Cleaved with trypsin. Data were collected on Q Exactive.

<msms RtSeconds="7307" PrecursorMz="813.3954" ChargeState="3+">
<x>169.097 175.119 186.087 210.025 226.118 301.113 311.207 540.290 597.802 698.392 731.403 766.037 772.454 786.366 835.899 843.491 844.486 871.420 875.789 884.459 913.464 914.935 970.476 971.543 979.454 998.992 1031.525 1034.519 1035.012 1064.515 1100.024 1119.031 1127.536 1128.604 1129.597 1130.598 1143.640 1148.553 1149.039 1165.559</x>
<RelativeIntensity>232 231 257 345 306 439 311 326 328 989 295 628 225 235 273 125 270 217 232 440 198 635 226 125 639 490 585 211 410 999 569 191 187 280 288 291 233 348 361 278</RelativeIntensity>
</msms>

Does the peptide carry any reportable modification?
No modifications to list.

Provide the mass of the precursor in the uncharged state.
It comes to 2437.164 Da, via (m/z − 1.00728) × 3.

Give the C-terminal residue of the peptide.
Arginine [R].

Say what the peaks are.
- 175.119: y1
- 540.290: y9²⁺
- 597.802: y10²⁺
- 786.366: y13²⁺
- 835.899: y14²⁺
- 871.420: y15²⁺
- 914.935: y16²⁺
- 979.454: y17²⁺
- 1064.515: y19²⁺
- 1100.024: y20²⁺
- 1148.553: y21²⁺
- 766.037: y21³⁺
- 226.118: PAG internal

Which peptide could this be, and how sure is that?
AAPAGLESAVFDDDGRLWFTGSR
How sure: 0.99